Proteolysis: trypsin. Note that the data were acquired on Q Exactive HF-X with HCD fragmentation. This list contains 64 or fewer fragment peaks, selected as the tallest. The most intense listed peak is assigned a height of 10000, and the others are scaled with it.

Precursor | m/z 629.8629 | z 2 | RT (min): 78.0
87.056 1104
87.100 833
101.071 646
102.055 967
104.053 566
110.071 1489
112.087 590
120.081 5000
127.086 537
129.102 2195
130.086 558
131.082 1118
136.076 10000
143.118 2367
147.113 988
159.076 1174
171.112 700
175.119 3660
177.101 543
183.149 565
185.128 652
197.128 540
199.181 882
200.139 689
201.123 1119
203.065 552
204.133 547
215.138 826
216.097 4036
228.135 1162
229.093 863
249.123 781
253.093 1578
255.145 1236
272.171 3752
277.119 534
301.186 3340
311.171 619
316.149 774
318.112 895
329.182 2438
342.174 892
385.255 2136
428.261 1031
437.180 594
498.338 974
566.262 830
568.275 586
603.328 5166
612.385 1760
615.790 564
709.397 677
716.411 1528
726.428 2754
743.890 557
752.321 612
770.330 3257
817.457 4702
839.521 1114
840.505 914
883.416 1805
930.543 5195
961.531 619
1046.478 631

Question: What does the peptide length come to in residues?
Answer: The peptide is 12 residues long.

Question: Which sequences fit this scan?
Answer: SAGILTLPIMSR
Confidence in the match: secure, 99%

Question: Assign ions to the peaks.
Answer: 175.119 -> y(1), 603.328 -> y(5), 716.411 -> y(6), 817.457 -> y(7), 930.543 -> y(8), 159.076 -> b(2), 216.097 -> b(3), 329.182 -> b(4), 311.171 -> b(4)-H2O, 131.082 -> a(2), 301.186 -> a(4), 104.053 -> imm M, 112.087 -> imm R-NH3